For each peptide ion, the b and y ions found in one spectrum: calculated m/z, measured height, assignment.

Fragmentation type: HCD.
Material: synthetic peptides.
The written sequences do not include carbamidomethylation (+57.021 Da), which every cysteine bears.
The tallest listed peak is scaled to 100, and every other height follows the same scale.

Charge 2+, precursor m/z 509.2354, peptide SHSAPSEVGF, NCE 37
166.086 ... 100% <y(1)>,
223.108 ... 71% <y(2)>,
225.098 ... 44% <b(2)>,
240.614 ... 1% <b(5)++>,
284.130 ... 1% <b(6)++>,
312.130 ... 24% <b(3)>,
322.176 ... 3% <y(3)>,
348.651 ... 1% <b(7)++>,
383.167 ... 44% <b(4)>,
480.220 ... 4% <b(5)>,
567.252 ... 8% <b(6)>,
696.295 ... 45% <b(7)>,
795.363 ... 5% <b(8)>,
852.385 ... 4% <b(9)>

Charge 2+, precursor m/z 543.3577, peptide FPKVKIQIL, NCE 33
132.102 ... 46% <y(1)>,
245.128 ... 23% <b(2)>,
245.186 ... 51% <y(2)>,
300.697 ... 2% <b(5)++>,
373.223 ... 12% <b(3)>,
421.297 ... 15% <y(7)++>,
469.823 ... 100% <y(8)++>,
472.292 ... 14% <b(4)>,
477.810 ... 39% <b(8)++>,
600.387 ... 7% <b(5)>,
614.424 ... 15% <y(5)>,
713.492 ... 43% <y(6)>,
841.587 ... 59% <y(7)>,
938.640 ... 17% <y(8)>,
954.614 ... 2% <b(8)>

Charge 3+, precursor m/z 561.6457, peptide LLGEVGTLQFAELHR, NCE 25
175.119 ... 2% <y(1)>,
213.135 ... 1% <y(3)++>,
227.175 ... 19% <b(2)>,
277.656 ... 1% <y(4)++>,
284.197 ... 2% <b(3)>,
312.178 ... 3% <y(2)>,
313.174 ... 1% <y(5)++>,
386.709 ... 1% <y(6)++>,
413.239 ... 2% <b(4)>,
425.262 ... 3% <y(3)>,
450.738 ... 1% <y(7)++>,
507.280 ... 1% <y(8)++>,
512.308 ... 1% <b(5)>,
554.305 ... 4% <y(4)>,
557.804 ... 2% <y(9)++>,
569.329 ... 1% <b(6)>,
586.315 ... 15% <y(10)++>,
625.342 ... 5% <y(5)>,
635.849 ... 16% <y(11)++>,
670.377 ... 1% <b(7)>,
700.370 ... 4% <y(12)++>,
728.881 ... 100% <y(13)++>,
754.909 ... 1% <b(14)++>,
772.410 ... 7% <y(6)>,
783.461 ... 1% <b(8)>,
785.423 ... 15% <y(14)++>,
900.469 ... 5% <y(7)>,
911.520 ... 1% <b(9)>,
1013.553 ... 2% <y(8)>,
1058.588 ... 1% <b(10)>,
1114.600 ... 1% <y(9)>,
1171.622 ... 2% <y(10)>,
1258.668 ... 1% <b(12)>,
1270.690 ... 1% <y(11)>

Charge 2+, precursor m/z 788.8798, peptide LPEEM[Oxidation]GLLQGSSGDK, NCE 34
147.113 ... 21% <y(1)>,
211.144 ... 28% <b(2)>,
262.140 ... 10% <y(2)>,
319.161 ... 19% <y(3)>,
340.187 ... 20% <b(3)>,
406.193 ... 25% <y(4)>,
469.229 ... 15% <b(4)>,
493.225 ... 18% <y(5)>,
550.247 ... 79% <y(6)>,
616.265 ... 6% <b(5)>,
673.286 ... 18% <b(6)>,
678.305 ... 41% <y(7)>,
732.338 ... 100% <y(14)++>,
786.370 ... 17% <b(7)>,
791.389 ... 64% <y(8)>,
899.454 ... 6% <b(8)>,
904.473 ... 14% <y(9)>,
961.495 ... 64% <y(10)>,
1027.513 ... 6% <b(9)>,
1108.530 ... 17% <y(11)>,
1237.573 ... 22% <y(12)>,
1366.615 ... 14% <y(13)>

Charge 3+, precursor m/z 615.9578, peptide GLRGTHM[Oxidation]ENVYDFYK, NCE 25
147.113 ... 29% <y(1)>,
310.176 ... 16% <y(2)>,
311.675 ... 29% <b(6)++>,
385.192 ... 58% <b(7)++>,
449.714 ... 34% <b(8)++>,
457.245 ... 43% <y(3)>,
506.735 ... 34% <b(9)++>,
556.269 ... 53% <b(10)++>,
572.271 ... 15% <y(4)>,
612.766 ... 37% <y(9)++>,
622.342 ... 52% <b(6)>,
695.314 ... 100% <b(12)++>,
735.335 ... 29% <y(5)>,
760.330 ... 6% <y(12)++>,
768.849 ... 36% <b(13)++>,
834.403 ... 17% <y(6)>,
850.380 ... 20% <b(14)++>,
948.446 ... 26% <y(7)>,
1077.489 ... 23% <y(8)>

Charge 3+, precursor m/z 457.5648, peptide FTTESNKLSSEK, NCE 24
147.113 ... 2% <y(1)>,
249.123 ... 18% <b(2)>,
282.155 ... 1% <y(5)++>,
346.203 ... 1% <y(6)++>,
363.187 ... 1% <y(3)>,
403.224 ... 1% <y(7)++>,
404.695 ... 1% <b(7)++>,
446.740 ... 6% <y(8)++>,
450.219 ... 5% <y(4)>,
511.262 ... 7% <y(9)++>,
561.786 ... 100% <y(10)++>,
563.304 ... 3% <y(5)>,
612.309 ... 56% <y(11)++>,
691.398 ... 1% <y(6)>,
805.441 ... 1% <y(7)>,
808.384 ... 1% <b(7)>,
892.473 ... 2% <y(8)>,
1021.516 ... 1% <y(9)>

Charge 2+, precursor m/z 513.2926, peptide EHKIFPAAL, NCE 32
132.102 ... 100% <y(1)>,
203.139 ... 90% <y(2)>,
267.109 ... 49% <b(2)>,
274.176 ... 6% <y(3)>,
328.182 ... 5% <b(5)++>,
371.229 ... 37% <y(4)>,
376.708 ... 7% <b(6)++>,
395.204 ... 17% <b(3)>,
412.227 ... 27% <b(7)++>,
447.745 ... 27% <b(8)++>,
448.771 ... 5% <y(8)++>,
508.288 ... 32% <b(4)>,
518.297 ... 12% <y(5)>,
655.356 ... 44% <b(5)>,
752.409 ... 6% <b(6)>,
759.476 ... 17% <y(7)>,
823.446 ... 20% <b(7)>,
894.483 ... 18% <b(8)>

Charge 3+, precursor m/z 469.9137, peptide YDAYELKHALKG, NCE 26
204.134 ... 15% <y(2)>,
263.161 ... 5% <y(5)++>,
279.098 ... 31% <b(2)>,
317.218 ... 4% <y(3)>,
327.208 ... 1% <y(6)++>,
350.135 ... 8% <b(3)>,
383.750 ... 6% <y(7)++>,
388.255 ... 5% <y(4)>,
448.272 ... 8% <y(8)++>,
510.743 ... 1% <b(8)++>,
513.198 ... 1% <b(4)>,
525.314 ... 11% <y(5)>,
529.803 ... 29% <y(9)++>,
546.261 ... 1% <b(9)++>,
565.322 ... 92% <y(10)++>,
602.803 ... 1% <b(10)++>,
622.835 ... 100% <y(11)++>,
642.241 ... 1% <b(5)>,
653.409 ... 6% <y(6)>,
755.325 ... 1% <b(6)>,
766.493 ... 6% <y(7)>,
895.536 ... 7% <y(8)>,
1058.599 ... 1% <y(9)>

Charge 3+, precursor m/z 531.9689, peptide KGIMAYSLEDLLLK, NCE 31
147.113 ... 15% <y(1)>,
186.124 ... 1% <b(2)>,
187.144 ... 1% <y(3)++>,
215.628 ... 1% <b(4)++>,
243.686 ... 1% <y(4)++>,
251.146 ... 1% <b(5)++>,
260.197 ... 27% <y(2)>,
299.208 ... 6% <b(3)>,
332.678 ... 1% <b(6)++>,
365.721 ... 1% <y(6)++>,
373.281 ... 16% <y(3)>,
376.194 ... 7% <b(7)++>,
422.263 ... 8% <y(7)++>,
430.248 ... 13% <b(4)>,
465.779 ... 1% <y(8)++>,
486.365 ... 17% <y(4)>,
497.257 ... 1% <b(9)++>,
501.285 ... 76% <b(5)>,
547.311 ... 1% <y(9)++>,
554.771 ... 1% <b(10)++>,
601.392 ... 45% <y(5)>,
611.313 ... 1% <b(11)++>,
648.349 ... 1% <y(11)++>,
664.349 ... 44% <b(6)>,
724.397 ... 1% <b(13)++>,
730.435 ... 100% <y(6)>,
751.381 ... 47% <b(7)>,
843.519 ... 30% <y(7)>,
864.465 ... 11% <b(8)>,
930.551 ... 27% <y(8)>,
993.507 ... 1% <b(9)>,
1093.614 ... 1% <y(9)>,
1108.534 ... 4% <b(10)>,
1164.651 ... 1% <y(10)>,
1221.618 ... 3% <b(11)>,
1334.702 ... 1% <b(12)>

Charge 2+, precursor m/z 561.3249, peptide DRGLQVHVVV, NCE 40
118.086 ... 1% <y(1)>,
217.155 ... 4% <y(2)>,
272.135 ... 2% <b(2)>,
285.653 ... 6% <b(5)++>,
329.157 ... 1% <b(3)>,
335.188 ... 2% <b(6)++>,
403.717 ... 69% <b(7)++>,
442.241 ... 4% <b(4)>,
453.251 ... 7% <b(8)++>,
502.785 ... 1% <b(9)++>,
570.299 ... 29% <b(5)>,
669.368 ... 100% <b(6)>,
806.427 ... 16% <b(7)>,
905.495 ... 1% <b(8)>

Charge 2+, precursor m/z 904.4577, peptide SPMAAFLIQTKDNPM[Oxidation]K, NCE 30
147.113 ... 11% <y(1)>,
185.092 ... 21% <b(2)>,
294.148 ... 7% <y(2)>,
316.133 ... 27% <b(3)>,
387.170 ... 78% <b(4)>,
391.201 ... 57% <y(3)>,
458.207 ... 82% <b(5)>,
505.244 ... 35% <y(4)>,
605.275 ... 89% <b(6)>,
620.271 ... 9% <y(5)>,
675.858 ... 39% <y(11)++>,
718.359 ... 87% <b(7)>,
746.895 ... 22% <y(13)++>,
748.366 ... 24% <y(6)>,
831.443 ... 39% <b(8)>,
849.413 ... 47% <y(7)>,
860.942 ... 11% <y(15)++>,
959.502 ... 24% <b(9)>,
977.472 ... 64% <y(8)>,
1090.556 ... 100% <y(9)>,
1203.640 ... 78% <y(10)>,
1303.672 ... 31% <b(12)>,
1350.709 ... 74% <y(11)>,
1417.714 ... 36% <b(13)>,
1421.746 ... 35% <y(12)>,
1492.783 ... 8% <y(13)>

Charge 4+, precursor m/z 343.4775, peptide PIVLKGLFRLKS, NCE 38
106.050 ... 10% <y(1)>,
211.144 ... 100% <b(2)>,
234.145 ... 6% <y(2)>,
252.169 ... 1% <y(4)++>,
310.213 ... 25% <b(3)>,
325.703 ... 2% <y(5)++>,
342.227 ... 1% <b(9)+++>,
347.229 ... 2% <y(3)>,
410.756 ... 1% <y(7)++>,
423.297 ... 2% <b(4)>,
474.803 ... 4% <y(8)++>,
503.330 ... 6% <y(4)>,
531.345 ... 1% <y(9)++>,
650.398 ... 26% <y(5)>,
763.482 ... 5% <y(6)>,
820.504 ... 34% <y(7)>,
948.599 ... 6% <y(8)>

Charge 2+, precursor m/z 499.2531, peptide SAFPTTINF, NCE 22
166.086 ... 100% <y(1)>,
306.145 ... 22% <b(3)>,
504.245 ... 3% <b(5)>,
692.361 ... 10% <y(6)>,
832.420 ... 76% <b(8)>